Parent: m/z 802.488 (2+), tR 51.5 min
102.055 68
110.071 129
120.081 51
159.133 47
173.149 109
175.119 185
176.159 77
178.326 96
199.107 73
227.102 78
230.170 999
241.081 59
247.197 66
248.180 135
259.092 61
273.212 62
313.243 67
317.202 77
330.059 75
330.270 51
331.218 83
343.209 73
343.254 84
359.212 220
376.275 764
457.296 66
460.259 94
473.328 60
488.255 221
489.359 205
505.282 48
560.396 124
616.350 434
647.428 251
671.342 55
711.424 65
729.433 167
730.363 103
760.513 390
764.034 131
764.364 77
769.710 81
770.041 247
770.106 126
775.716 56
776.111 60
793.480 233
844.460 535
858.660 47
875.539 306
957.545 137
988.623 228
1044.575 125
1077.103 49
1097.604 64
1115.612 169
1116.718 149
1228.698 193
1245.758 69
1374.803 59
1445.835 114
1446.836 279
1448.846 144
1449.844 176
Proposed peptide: EEK[+229.1629]IDLSAIK[+229.1629]
Probability: 99%
Other candidates: none in contention
Mods: a TMT 6/10/11-plex tag on K3 and a TMT 6/10/11-plex tag on K10 | Molecular formula: C66[13C]8H128N14[15N]2O22 | Calculated mass: 1602.9598 Da | Share of listed intensity explained: 56% | Cleavages seen: 8 of 9 | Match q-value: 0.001 | Protein match: Myosin light chain 1/3, skeletal muscle isoform (Myl1, P05977) | Protein's organism: Mus musculus | Neutral mass: 1602.961 Da | Stretches of unproven order: none
Annotation: 102.055: a1 | 230.170: cleaved tag | 241.081: b2-H2O | 259.092: b2 | 376.275: y1 | 489.359: y2 | 560.396: y3 | 616.350: b3 | 647.428: y4 | 711.424: b4-H2O | 729.433: b4 | 760.513: y5 | 793.480: parent-H2O²⁺ | 844.460: b5 | 875.539: y6 | 957.545: b6 | 988.623: y7 | 1044.575: b7 | 1097.604: b8-H2O | 1115.612: b8 | 1228.698: b9

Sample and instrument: The specimen is from Mus musculus. Experimental condition: strain: C57BL/6J; material: quadriceps muscle; extract: TiO2 phosphopeptide enrichment (acetyl-lysine flow-through); sex: male; mixed groups: young, aged, aged + Corylin, pooled reference. Proteolytic enzyme: trypsin. Acquisition was done on Orbitrap Fusion Lumos.